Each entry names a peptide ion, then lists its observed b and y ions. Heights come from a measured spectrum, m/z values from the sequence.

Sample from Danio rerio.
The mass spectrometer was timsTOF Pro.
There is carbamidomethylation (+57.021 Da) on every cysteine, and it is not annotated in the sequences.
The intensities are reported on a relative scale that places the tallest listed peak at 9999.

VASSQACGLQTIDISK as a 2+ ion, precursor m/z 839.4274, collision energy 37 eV
234.14 9999 (y2+); 258.14 5356 (b3+); 345.18 1608 (b4+); 347.23 6962 (y3+); 462.26 9106 (y4+); 473.24 6249 (b5+); 544.27 1964 (b6+); 575.34 4465 (y5+);
676.39 6786 (y6+); 704.30 9462 (b7+); 761.32 1608 (b8+); 804.45 6069 (y7+); 874.41 5180 (b9+); 917.53 2142 (y8+); 974.55 8036 (y9+); 1002.47 3393 (b10+);
1134.58 3215 (y10+); 1205.62 4821 (y11+); 1444.71 1964 (b14+)

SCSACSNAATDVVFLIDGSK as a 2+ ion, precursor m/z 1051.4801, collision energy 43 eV
234.14 238 (y2+); 248.07 1577 (b2+); 291.17 1793 (y3+); 335.10 1620 (b3+); 406.14 2289 (b4+); 406.19 9306 (y4+); 519.28 5937 (y5+); 566.17 2484 (b5+);
632.36 5678 (y6+); 653.20 2484 (b6+); 767.24 2095 (b7+); 779.43 9999 (y7+); 838.28 4167 (b8+); 878.50 8207 (y8+); 909.32 2333 (b9+); 977.57 2268 (y9+);
1010.37 1684 (b10+); 1092.59 2785 (y10+); 1125.39 2074 (b11+); 1193.64 2593 (y11+); 1224.46 1231 (b12+); 1264.68 1900 (y12+); 1323.53 994 (b13+); 1335.72 216 (y13+);
1449.76 842 (y14+); 1470.60 1296 (b14+); 1536.79 1533 (y15+); 1583.68 216 (b15+); 1696.77 734 (b16+)

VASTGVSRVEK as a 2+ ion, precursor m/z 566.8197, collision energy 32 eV
258.14 1363 (b3+); 276.16 2402 (y2+); 359.19 2013 (b4+); 375.22 1559 (y3+); 416.21 1817 (b5+); 531.32 3896 (y4+); 618.36 9999 (y5+); 717.43 9936 (y6+);
758.42 2142 (b8+); 774.45 714 (y7+); 857.48 4675 (b9+); 875.49 3376 (y8+); 962.53 6557 (y9+); 986.53 3051 (b10+); 1033.56 4609 (y10+)

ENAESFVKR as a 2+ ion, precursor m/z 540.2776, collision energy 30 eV
244.09 9237 (b2+); 303.21 9999 (y2+); 402.28 2174 (y3+); 549.35 8368 (y4+); 636.38 8695 (y5+); 765.43 6303 (y6+); 836.46 3913 (y7+); 905.44 3586 (b8+)

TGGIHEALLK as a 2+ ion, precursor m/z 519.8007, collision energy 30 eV
159.08 275 (b2+); 216.10 421 (b3+); 260.20 1841 (y2+); 329.18 335 (b4+); 373.28 1204 (y3+); 444.32 2224 (y4+); 466.24 3191 (b5+); 573.36 3476 (y5+);
595.28 4411 (b6+); 666.32 9999 (b7+); 710.42 9389 (y6+); 779.40 8583 (b8+); 823.50 756 (y7+); 880.53 1446 (y8+); 892.49 1933 (b9+); 937.55 1139 (y9+)

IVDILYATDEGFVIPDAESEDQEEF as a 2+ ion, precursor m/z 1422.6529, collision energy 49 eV
295.13 1651 (y2+); 328.19 956 (b3+); 424.17 1087 (y3+); 441.27 2174 (b4+); 552.23 1913 (y4+); 554.35 2304 (b5+); 667.26 2651 (y5+); 717.42 4609 (b6+);
788.46 5434 (b7+); 796.30 2391 (y6+); 883.33 4433 (y7+); 889.50 1870 (b8+); 1004.53 1957 (b9+); 1012.37 1565 (y8+); 1083.41 1651 (y9+); 1133.57 2827 (b10+);
1190.59 1000 (b11+); 1198.44 913 (y10+); 1295.49 9999 (y11+); 1337.66 1261 (b12+); 1408.58 2304 (y12+); 1436.73 956 (b13+); 1507.64 3608 (y13+); 1549.81 1348 (b14+);
1654.71 478 (y14+)

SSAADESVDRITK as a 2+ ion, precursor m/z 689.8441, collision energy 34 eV
246.11 1182 (b3+); 248.16 1220 (y2+); 317.15 648 (b4+); 361.24 1614 (y3+); 432.17 4421 (b5+); 517.35 4599 (y4+); 561.22 1994 (b6+); 632.37 3506 (y5+);
648.25 737 (b7+); 731.44 3303 (y6+); 747.32 254 (b8+); 818.47 9999 (y7+); 862.34 813 (b9+); 947.52 4179 (y8+); 1018.44 1092 (b10+); 1062.54 3076 (y9+);
1131.53 1525 (b11+); 1133.58 2719 (y10+); 1204.62 1258 (y11+); 1232.58 737 (b12+); 1291.65 127 (y12+)

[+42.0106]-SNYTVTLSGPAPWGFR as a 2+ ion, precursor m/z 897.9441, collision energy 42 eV
244.09 4299 (b2+); 322.19 5263 (y2+); 379.21 5703 (y3+); 407.16 8598 (b3+); 508.20 9999 (b4+); 607.27 3947 (b5+); 662.34 5087 (y5+); 708.32 2719 (b6+);
733.38 1053 (y6+); 821.40 2632 (b7+); 830.43 3420 (y7+); 887.45 4824 (y8+); 908.44 1930 (b8+); 974.48 8857 (y9+); 1062.51 789 (b10+); 1087.57 1754 (y10+);
1188.62 3772 (y11+); 1230.60 789 (b12+); 1287.68 3859 (y12+); 1388.73 965 (y13+)

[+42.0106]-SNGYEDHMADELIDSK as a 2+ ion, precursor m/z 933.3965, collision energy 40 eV
234.14 7797 (y2+); 244.09 8305 (b2+); 301.11 8305 (b3+); 349.17 9828 (y3+); 462.26 4406 (y4+); 464.18 3220 (b4+); 575.34 4406 (y5+); 708.25 3728 (b6+);
819.41 3220 (y7+); 845.31 7963 (b7+); 890.45 1526 (y8+); 976.35 9999 (b8+); 1021.49 1864 (y9+); 1158.55 1694 (y10+)

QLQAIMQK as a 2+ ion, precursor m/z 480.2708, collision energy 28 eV
242.15 1968 (b2+); 275.17 492 (y2+); 370.21 3606 (b3+); 406.21 6010 (y3+); 441.25 2678 (b4+); 519.30 4809 (y4+); 554.33 1694 (b5+); 590.33 9999 (y5+);
718.39 3496 (y6+); 813.43 765 (b7+); 831.48 3989 (y7+)

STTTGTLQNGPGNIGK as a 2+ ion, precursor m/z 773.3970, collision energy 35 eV
290.13 1587 (b3+); 317.22 6191 (y3+); 391.18 4126 (b4+); 431.26 6508 (y4+); 448.20 6191 (b5+); 488.28 7616 (y5+); 549.25 3967 (b6+); 585.34 3015 (y6+);
642.36 9999 (y7+); 662.34 8886 (b7+); 756.40 8412 (y8+); 790.39 3015 (b8+); 884.46 7460 (y9+); 904.44 3332 (b9+); 961.46 6664 (b10+); 997.54 4284 (y10+);
1098.59 4602 (y11+); 1115.53 7299 (b12+); 1155.61 1745 (y12+); 1357.71 5239 (y14+); 1399.68 1587 (b15+)

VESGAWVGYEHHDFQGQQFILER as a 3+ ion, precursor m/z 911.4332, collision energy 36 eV
229.12 9999 (b2+); 304.16 3833 (y2+); 316.15 2583 (b3+); 373.17 3667 (b4+); 403.23 3916 (y6++); 417.25 3166 (y3+); 444.21 8251 (b5+); 530.33 1750 (y4+);
630.29 3249 (b6+); 676.80 1417 (b12++); 677.40 833 (y5+); 729.36 3332 (b7+); 734.32 750 (b13++); 786.38 2917 (b8+); 805.46 1666 (y6+); 807.85 5248 (b14++);
827.91 2084 (y13++); 871.88 1750 (b15++); 892.43 3916 (y14++); 933.52 1666 (y7+); 949.44 2749 (b9+); 973.96 2084 (y15++); 990.54 1083 (y8+); 1002.47 2834 (y16++);
1028.45 3249 (b18++); 1052.01 6498 (y17++); 1118.60 1500 (y9+); 1145.05 1333 (y18++); 1158.53 3667 (b20++); 1180.56 1750 (y19++); 1209.07 2666 (y20++); 1252.59 6000 (y21++);
1265.66 750 (y10+); 1279.59 3166 (b22++); 1317.11 3332 (y22++)